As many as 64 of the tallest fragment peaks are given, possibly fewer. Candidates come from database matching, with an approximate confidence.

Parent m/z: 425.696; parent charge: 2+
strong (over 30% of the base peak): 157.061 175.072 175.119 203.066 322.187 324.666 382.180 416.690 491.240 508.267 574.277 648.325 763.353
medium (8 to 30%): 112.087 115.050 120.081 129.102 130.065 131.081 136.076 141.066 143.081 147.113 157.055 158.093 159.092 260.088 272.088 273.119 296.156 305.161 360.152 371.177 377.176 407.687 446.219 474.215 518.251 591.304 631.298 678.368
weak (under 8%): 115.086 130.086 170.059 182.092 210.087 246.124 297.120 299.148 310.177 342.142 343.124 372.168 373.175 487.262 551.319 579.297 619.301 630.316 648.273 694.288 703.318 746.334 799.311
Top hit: SDGT(-18.01)WFR (prob. 90%)
Mods: dehydration on T4 | Formula: C39H51N11O11 | Share of listed intensity explained: 67% | Bonds covered: 6 of 6 | Neutral mass: 849.377 Da | Order not fixed by the main ion series: none
Interpreted peaks: y1+ 175.119; y2+ 322.187; y3+ 508.267; y4+ 591.304; y4++ 296.156; y5+ 648.325; y5++ 324.666; y6+ 763.353; y6++ 382.180; b2+ 203.066; b3+ 260.088; b4+ 343.124; y1-NH3+ 158.093; y2-NH3+ 305.161; y3-NH3+ 491.240; y4-NH3+ 574.277; y5-H2O+ 630.316; y5-NH3+ 631.298; y6-H2O++ 373.175; a2+ 175.072; p-H2O++ 416.690; internal GT(-18.01) 141.066; internal GT(-18.01)WF 474.215; R-NH3 immonium 112.087; F immonium 120.081; W immonium 159.092

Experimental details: Proteins were cut into peptides with trypsin. Note that the instrument was Q Exactive.